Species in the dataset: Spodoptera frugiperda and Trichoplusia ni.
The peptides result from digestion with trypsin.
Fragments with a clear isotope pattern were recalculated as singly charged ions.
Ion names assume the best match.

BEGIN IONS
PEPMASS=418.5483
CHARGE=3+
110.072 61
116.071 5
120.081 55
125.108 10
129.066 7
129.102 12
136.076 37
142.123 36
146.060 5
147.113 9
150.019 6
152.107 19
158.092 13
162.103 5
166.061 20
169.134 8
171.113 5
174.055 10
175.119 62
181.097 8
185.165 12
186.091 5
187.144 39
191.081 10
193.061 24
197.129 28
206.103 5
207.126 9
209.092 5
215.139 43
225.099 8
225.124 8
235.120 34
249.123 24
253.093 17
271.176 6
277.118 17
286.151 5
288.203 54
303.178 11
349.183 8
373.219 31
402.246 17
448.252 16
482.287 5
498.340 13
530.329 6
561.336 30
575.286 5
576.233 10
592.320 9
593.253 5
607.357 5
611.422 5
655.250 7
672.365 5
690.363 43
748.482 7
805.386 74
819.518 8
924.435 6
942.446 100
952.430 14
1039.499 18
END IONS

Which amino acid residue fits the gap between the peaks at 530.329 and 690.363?
Here the gap is 160.034, a match for cysteine (C) with carbamidomethylation with its residue mass of 160.031.

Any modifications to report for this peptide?
Yes. Modification entry: carbamidomethylation on C6.

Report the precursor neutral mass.
M = (m/z − 1.00728) × 3 = 1252.623 Da.

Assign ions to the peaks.
175.119: y1+
288.203: y2+
530.329: y4+
690.363: y5+
805.386: y6+
942.446: y7+
1039.499: y8+
215.139: b2+
158.092: y1-NH3+
271.176: y2-NH3+
924.435: y7-H2O+
197.129: b2-H2O+
187.144: a2+
207.126: int. PH-CO
225.099: int. HD-CO
235.120: int. PH
253.093: int. HD
110.072: imm H

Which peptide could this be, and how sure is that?
LTPHDC[Carbamidomethyl]LELR [99%]

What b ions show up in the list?
b2.